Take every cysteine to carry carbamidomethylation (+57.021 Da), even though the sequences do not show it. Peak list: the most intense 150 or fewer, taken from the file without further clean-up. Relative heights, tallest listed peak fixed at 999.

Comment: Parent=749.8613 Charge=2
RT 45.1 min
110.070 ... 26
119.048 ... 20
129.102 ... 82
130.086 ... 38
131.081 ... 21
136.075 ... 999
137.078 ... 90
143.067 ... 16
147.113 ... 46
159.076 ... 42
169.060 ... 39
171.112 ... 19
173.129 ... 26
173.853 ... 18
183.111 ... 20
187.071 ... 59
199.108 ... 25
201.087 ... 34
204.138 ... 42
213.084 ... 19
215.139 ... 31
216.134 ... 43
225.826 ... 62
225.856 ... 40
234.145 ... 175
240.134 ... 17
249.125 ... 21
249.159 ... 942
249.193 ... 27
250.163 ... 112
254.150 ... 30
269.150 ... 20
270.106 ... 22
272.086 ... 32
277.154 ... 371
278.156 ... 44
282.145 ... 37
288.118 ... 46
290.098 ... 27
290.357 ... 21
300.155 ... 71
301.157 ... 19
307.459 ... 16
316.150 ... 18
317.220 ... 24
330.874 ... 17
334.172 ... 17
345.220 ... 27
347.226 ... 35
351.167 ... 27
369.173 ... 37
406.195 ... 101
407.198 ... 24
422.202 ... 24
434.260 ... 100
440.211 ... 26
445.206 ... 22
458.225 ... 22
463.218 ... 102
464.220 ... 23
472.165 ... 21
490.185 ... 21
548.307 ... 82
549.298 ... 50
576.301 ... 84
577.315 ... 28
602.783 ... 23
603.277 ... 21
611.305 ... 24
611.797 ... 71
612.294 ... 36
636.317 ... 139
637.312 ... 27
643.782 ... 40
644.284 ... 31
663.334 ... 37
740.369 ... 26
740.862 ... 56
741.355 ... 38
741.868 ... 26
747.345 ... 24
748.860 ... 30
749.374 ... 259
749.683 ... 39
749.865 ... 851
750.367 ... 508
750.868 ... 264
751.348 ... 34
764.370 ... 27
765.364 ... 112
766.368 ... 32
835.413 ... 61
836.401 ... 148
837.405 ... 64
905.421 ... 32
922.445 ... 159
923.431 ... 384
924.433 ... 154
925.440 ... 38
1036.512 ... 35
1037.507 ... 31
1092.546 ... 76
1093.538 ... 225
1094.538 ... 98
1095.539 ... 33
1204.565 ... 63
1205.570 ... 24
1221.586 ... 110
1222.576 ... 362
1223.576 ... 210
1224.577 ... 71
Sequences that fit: {"YIEGLSAESN[+0.9840]SISK": "medium, 80%"}
Neutral mass: 1497.708 Da
Interpreted peaks: 147.113 = y1; 234.145 = y2; 347.226 = y3; 434.260 = y4; 636.317 = y6; 765.364 = y7; 836.401 = y8; 923.431 = y9; 1036.512 = y10; 1093.538 = y11; 1222.576 = y12; 611.797 = y12++; 277.154 = b2; 406.195 = b3; 463.218 = b4; 576.301 = b5; 663.334 = b6; 129.102 = y1-H2O; 130.086 = y1-NH3; 216.134 = y2-H2O; 747.345 = y7-H2O; 905.421 = y9-H2O; 1204.565 = y12-H2O; 602.783 = y12-H2O++; 603.277 = y12-NH3++; 445.206 = b4-H2O; 249.159 = a2; 548.307 = a5; 740.862 = precursor-H2O++; 741.355 = precursor-NH3++; 749.865 = precursor++; 131.081 = SA-CO internal; 159.076 = SA internal; 169.060 = EG-H2O internal; 171.112 = GL internal; 187.071 = EG internal; 201.087 = AE internal; 270.106 = SAE-H2O internal; 272.086 = SN[+0.9840]S-H2O internal; 282.145 = IEG-H2O internal; 288.118 = SAE internal; 290.098 = SN[+0.9840]S internal; 300.155 = IEG internal; 316.150 = N[+0.9840]SI internal; 136.075 = immonium Y; 137.078 = immonium Y M+1; 250.163 = a2 M+1; 278.156 = b2 M+1; 301.157 = IEG internal M+1; 407.198 = b3 M+1; 464.220 = b4 M+1; 612.294 = y12++ M+1; 750.367 = precursor++ M+1; 750.868 = precursor++ M+2; 766.368 = y7 M+1; 837.405 = y8 M+1; 924.433 = y9 M+1; 925.440 = y9 M+2; 1037.507 = y10 M+1; 1094.538 = y11 M+1; 1095.539 = y11 M+2; 1205.570 = y12-H2O M+1; 1223.576 = y12 M+1; 1224.577 = y12 M+2

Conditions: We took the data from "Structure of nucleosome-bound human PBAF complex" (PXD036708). Source species: Homo sapiens. The sample: strain: Expi293F; material: purified recombinant PBAF complex bound to acetylated nucleosome; treatment: DSS cross-linking with ADP-BeF3. The digest was prepared with trypsin. Instrument: Q Exactive; fragmentation: HCD.